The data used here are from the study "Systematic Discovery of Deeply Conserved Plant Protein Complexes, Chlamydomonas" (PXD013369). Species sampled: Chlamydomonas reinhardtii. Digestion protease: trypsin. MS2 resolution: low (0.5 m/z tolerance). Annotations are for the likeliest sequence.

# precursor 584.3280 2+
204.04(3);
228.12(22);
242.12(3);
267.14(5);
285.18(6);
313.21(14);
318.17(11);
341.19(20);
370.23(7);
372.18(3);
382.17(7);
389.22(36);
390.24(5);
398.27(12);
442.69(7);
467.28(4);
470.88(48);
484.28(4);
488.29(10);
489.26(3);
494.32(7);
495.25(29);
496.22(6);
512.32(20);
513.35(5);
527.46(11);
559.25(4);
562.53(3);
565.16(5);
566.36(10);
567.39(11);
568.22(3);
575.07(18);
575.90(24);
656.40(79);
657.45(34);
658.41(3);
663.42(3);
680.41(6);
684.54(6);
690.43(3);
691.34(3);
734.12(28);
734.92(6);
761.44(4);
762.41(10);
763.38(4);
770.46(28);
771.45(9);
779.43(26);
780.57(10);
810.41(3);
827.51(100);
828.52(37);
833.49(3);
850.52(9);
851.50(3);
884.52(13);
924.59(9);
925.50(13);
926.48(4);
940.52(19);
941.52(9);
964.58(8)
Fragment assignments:
204.04  y2 +GK
318.17  y3 +N
389.22  y4 +A
488.29  y5 +V
559.25  y6 +A
656.40  y7 +P
770.46  y8 +N
827.51  y9 +G
940.52  y10 +I
470.88  y10^2
527.46  y11^2 +I
228.12  b3 +GGI
341.19  b4 +I
398.27  b5 +G
512.32  b6 +N
680.41  b8 +PA
779.43  b9 +V
850.52  b10 +A
964.58  b11 +N
372.18  y4-NH3
810.41  y9-NH3
494.32  b6-H2O
495.25  b6-NH3
663.42  b8-NH3
761.44  b9-H2O
762.41  b9-NH3
833.49  b10-NH3
313.21  a4
370.23  a5
484.28  a6
390.24  y4 13C
489.26  y5 13C
496.22  b6-NH3 13C
513.35  b6 13C
657.45  y7 13C
763.38  b9-NH3 13C
771.45  y8 13C
780.57  b9 13C
828.52  y9 13C
851.50  b10 13C
941.52  y10 13C
What it could be:
  GGIIGNPAVANGK 99%
Theoretical neutral mass: 1166.6408 Da | Matched intensity: 78% | Cleavages seen: 10 of 12 | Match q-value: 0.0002 | Observed mass: 1166.641 Da